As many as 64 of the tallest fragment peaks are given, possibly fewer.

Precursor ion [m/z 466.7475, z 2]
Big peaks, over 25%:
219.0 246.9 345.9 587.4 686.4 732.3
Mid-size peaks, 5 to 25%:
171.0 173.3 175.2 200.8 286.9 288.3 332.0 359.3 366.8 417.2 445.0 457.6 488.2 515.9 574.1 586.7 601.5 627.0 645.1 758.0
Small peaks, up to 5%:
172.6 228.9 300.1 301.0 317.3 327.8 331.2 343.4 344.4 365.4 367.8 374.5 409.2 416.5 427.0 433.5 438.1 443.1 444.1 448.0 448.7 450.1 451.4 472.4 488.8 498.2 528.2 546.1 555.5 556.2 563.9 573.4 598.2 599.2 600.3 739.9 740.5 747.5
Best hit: DMVDLAIR
Estimated confidence: 0.99
Modifications: none; Monoisotopic mass: 931.4797 Da; Error: +0.8 ppm; Matched intensity: 59%; Cleavages seen: 6 of 7; Organism: Akkermansia muciniphila; Observed mass: 931.480 Da
What each peak is: 175.2 -> y1; 288.3 -> y2; 359.3 -> y3; 472.4 -> y4; 587.4 -> y5; 686.4 -> y6; 246.9 -> b2; 345.9 -> b3; 574.1 -> b5; 645.1 -> b6; 443.1 -> b4-H2O; 556.2 -> b5-H2O; 219.0 -> a2; 546.1 -> a5; 457.6 -> precursor-H2O++

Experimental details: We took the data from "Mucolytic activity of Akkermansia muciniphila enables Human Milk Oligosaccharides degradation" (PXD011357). The sample is from Akkermansia muciniphila ATCC BAA-835. Conditions of this sample: strain: Muc T (ATCC BAA-835); material: cells; genotype: wild type; medium: basal medium with 0.5% purified mucin; time: 15 h. The peptides result from digestion with trypsin. Acquisition details: instrument LTQ Orbitrap, fragmentation CID. Low-resolution MS/MS; allow 0.5 m/z on fragment masses.